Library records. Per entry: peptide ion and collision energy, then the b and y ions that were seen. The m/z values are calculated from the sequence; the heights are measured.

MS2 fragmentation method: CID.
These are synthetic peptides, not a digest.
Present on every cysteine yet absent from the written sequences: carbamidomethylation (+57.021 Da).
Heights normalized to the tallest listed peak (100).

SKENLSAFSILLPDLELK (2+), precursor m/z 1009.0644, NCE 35
345.177	1	b3
389.239	2	y3
459.220	2	b4
482.740	1	b9++
502.324	15	y4
527.331	1	y9++
539.282	1	b10++
572.304	8	b5
617.350	3	y5
644.382	1	y11++
652.366	1	b12++
659.336	6	b6
714.403	100	y6
723.416	1	y13++
730.373	12	b7
758.406	1	b14++
827.487	47	y7
877.441	20	b8
879.470	3	b16++
901.501	1	y16++
940.571	45	y8
964.473	10	b9
965.548	5	y17++
1053.655	15	y9
1077.557	24	b10
1140.688	38	y10
1190.642	32	b11
1287.756	39	y11
1303.726	74	b12
1358.793	19	y12
1400.778	2	b13
1445.825	33	y13
1515.805	11	b14
1558.909	4	y14
1628.889	3	b15
1672.952	6	y15
1757.932	7	b16
1801.995	4	y16
1871.016	2	b17

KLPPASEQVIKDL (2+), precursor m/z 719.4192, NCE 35
242.186	2	b2
247.129	1	y2
339.239	1	b3
358.221	1	y6++
362.205	1	b7++
375.224	6	y3
426.235	1	b8++
436.292	1	b4
466.258	1	y8++
475.769	1	b9++
488.308	3	y4
507.329	1	b5
532.311	1	b10++
550.303	2	y10++
587.376	3	y5
594.361	1	b6
596.358	2	b11++
598.830	100	y11++
653.872	25	b12++
655.372	13	y12++
723.404	1	b7
844.477	1	y7
851.462	1	b8
931.509	1	y8
950.531	8	b9
1002.547	1	y9
1063.615	15	b10
1099.599	5	y10
1191.710	1	b11
1196.652	23	y11
1306.737	1	b12
1309.736	3	y12

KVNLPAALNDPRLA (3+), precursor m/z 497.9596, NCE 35
203.139	3	y2
228.650	11	y4++
276.679	3	b5++
286.164	2	y5++
312.197	2	b6++
342.214	2	b3
343.185	31	y6++
347.716	23	b7++
359.240	3	y3
399.727	26	y7++
404.258	86	b8++
435.246	8	y8++
455.298	28	b4
456.293	100	y4
461.279	24	b9++
470.764	1	y9++
518.793	40	b10++
519.291	52	y10++
552.350	1	b5
567.319	2	b11++
571.320	44	y5
575.833	1	y11++
623.388	23	b6
632.854	1	y12++
645.370	6	b12++
682.388	2	y13++
685.363	93	y6
694.425	100	b7
701.912	19	b13++
798.447	5	y7
807.509	29	b8
869.484	1	y8
921.552	1	b9
940.521	1	y9
1036.579	2	b10
1037.574	1	y10

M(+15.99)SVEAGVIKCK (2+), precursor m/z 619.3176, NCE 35
235.075	30	b2
307.143	32	y2
324.199	5	y5++
334.143	30	b3
388.228	8	y7++
435.238	33	y3
463.186	21	b4
466.250	8	b9++
502.284	48	y9++
534.223	77	b5
545.800	24	y10++
546.265	23	b10++
548.323	69	y4
591.244	60	b6
647.391	18	y5
690.313	21	b7
704.412	82	y6
775.449	81	y7
803.397	25	b8
904.492	100	y8
931.492	6	b9
1003.560	46	y9
1090.593	27	y10
1091.522	30	b10

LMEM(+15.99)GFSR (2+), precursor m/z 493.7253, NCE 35
175.119	2	y1
245.132	17	b2
262.151	12	y2
307.142	1	y5++
371.663	14	y6++
374.174	5	b3
409.219	4	y3
437.183	20	y7++
466.241	18	y4
521.210	6	b4
578.231	1	b5
613.276	18	y5
725.300	5	b6
742.319	100	y6
812.332	2	b7
873.359	8	y7

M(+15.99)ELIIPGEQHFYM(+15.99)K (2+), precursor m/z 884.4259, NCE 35
277.085	5	b2
294.148	1	y2
390.169	21	b3
457.212	2	y3
503.253	23	b4
576.761	1	y9++
604.280	2	y4
616.337	17	b5
656.324	1	b11++
689.845	1	y11++
713.390	1	b6
737.855	1	b12++
741.339	2	y5
746.387	4	y12++
770.412	1	b7
811.373	1	b13++
869.397	3	y6
899.454	1	b8
998.440	1	y7
1027.513	1	b9
1055.462	3	y8
1152.514	100	y9
1164.572	1	b10
1265.598	22	y10
1311.640	3	b11
1378.682	6	y11
1474.703	2	b12
1491.766	1	y12
1620.809	1	y13

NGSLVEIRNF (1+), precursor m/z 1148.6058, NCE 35
372.188	1	b4
436.230	5	y3
471.256	3	b5
549.314	100	y4
600.299	6	b6
678.357	5	y5
713.383	2	b7
777.425	4	y6
869.484	57	b8
890.509	10	y7
977.541	18	y8
983.527	64	b9
1034.563	12	y9

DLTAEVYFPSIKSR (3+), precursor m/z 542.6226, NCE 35
175.119	1	y1
195.627	1	y3++
229.118	17	b2
252.169	1	y4++
262.151	1	y2
295.685	1	y5++
330.166	11	b3
344.211	12	y6++
390.246	2	y3
401.203	4	b4
417.745	19	y7++
499.277	33	y8++
503.330	2	y4
530.246	17	b5
548.811	12	y9++
590.362	2	y5
613.332	35	y10++
629.314	8	b6
648.851	38	y11++
682.858	1	b12++
687.415	9	y6
699.375	100	y12++
726.374	1	b13++
755.917	1	y13++
792.377	3	b7
834.483	2	y7
939.446	1	b8
997.547	1	y8
1036.499	1	b9
1096.615	1	y9

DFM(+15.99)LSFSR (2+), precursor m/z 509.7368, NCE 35
175.119	10	y1
262.151	15	y2
263.103	15	b2
305.171	1	y5++
378.689	44	y6++
409.219	41	y3
410.138	63	b3
452.223	27	y7++
496.251	100	y4
523.222	18	b4
609.336	97	y5
610.254	44	b5
756.371	68	y6
757.323	23	b6
844.355	8	b7
903.439	1	y7

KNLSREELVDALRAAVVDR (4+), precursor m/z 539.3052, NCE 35
175.119	11	y1
178.618	1	b3++
195.111	1	y3++
200.459	1	b5+++
243.145	1	b2
243.473	1	b6+++
244.645	1	y4++
262.824	1	y7+++
280.164	1	y5++
286.487	1	b7+++
290.146	1	y2
300.185	1	b5++
300.519	1	y8+++
324.182	1	b8+++
324.198	1	y9+++
356.229	2	b3
357.205	1	b9+++
362.540	1	y10+++
389.214	2	y3
393.733	1	y7++
395.547	1	b10+++
395.563	1	y11+++
419.226	1	b11+++
429.227	5	b7++
433.258	1	y12+++
443.261	1	b4
450.275	2	y8++
476.272	1	y13+++
485.769	100	b8++
485.793	100	y9++
488.283	4	y4
508.955	4	b13+++
519.286	2	y14+++
532.634	2	b14+++
543.307	7	y10++
556.313	2	b15+++
559.320	3	y5
571.320	3	y15+++
589.336	7	b16+++
592.817	49	b10++
592.841	49	y11++
599.362	1	b5
600.331	37	y16+++
622.358	4	b17+++
628.336	2	b11++
630.357	7	y6
649.383	18	y12++
660.701	32	b18+++
713.904	6	y13++
728.405	1	b6
762.928	1	b13++
778.426	4	y14++
786.458	1	y7
798.447	1	b14++
833.965	4	b15++
856.476	1	y15++
857.448	1	b7
883.500	6	b16++
899.542	1	y8
956.534	1	y17++
970.532	1	b8
970.579	1	y9
1013.556	1	y18++
1069.600	1	b9
1085.606	1	y10
1184.627	1	b10
1184.675	1	y11
1255.664	1	b11